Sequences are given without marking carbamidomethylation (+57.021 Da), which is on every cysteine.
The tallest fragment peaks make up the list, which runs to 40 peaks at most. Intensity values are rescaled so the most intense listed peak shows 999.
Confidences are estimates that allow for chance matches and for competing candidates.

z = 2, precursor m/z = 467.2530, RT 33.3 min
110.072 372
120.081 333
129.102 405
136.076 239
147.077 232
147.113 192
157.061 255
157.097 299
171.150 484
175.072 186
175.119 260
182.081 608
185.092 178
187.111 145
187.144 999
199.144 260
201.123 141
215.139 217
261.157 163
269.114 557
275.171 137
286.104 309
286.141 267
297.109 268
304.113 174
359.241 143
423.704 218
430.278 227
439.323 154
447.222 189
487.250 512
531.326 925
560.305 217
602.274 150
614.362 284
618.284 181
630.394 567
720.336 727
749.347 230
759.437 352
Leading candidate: SSEVTAALR (prob. 0.99)
PTMs: none
Formula: C38H68N12O15
Calculated monoisotopic mass: 932.4927 Da
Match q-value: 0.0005
Cleavage: one end was not made by the enzyme
Interpreted peaks: y1+ = 175.119, y3+ = 359.241, y4+ = 430.278, y5+ = 531.326, y6+ = 630.394, y7+ = 759.437, b2+ = 175.072, b3+ = 304.113, b2-H2O+ = 157.061, b3-H2O+ = 286.104, a2+ = 147.077

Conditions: The sample originates from Danio rerio. Sample details: material: gut; genotype: wild type. Protease for the digest: trypsin. Acquisition: HCD on Orbitrap Exploris 480.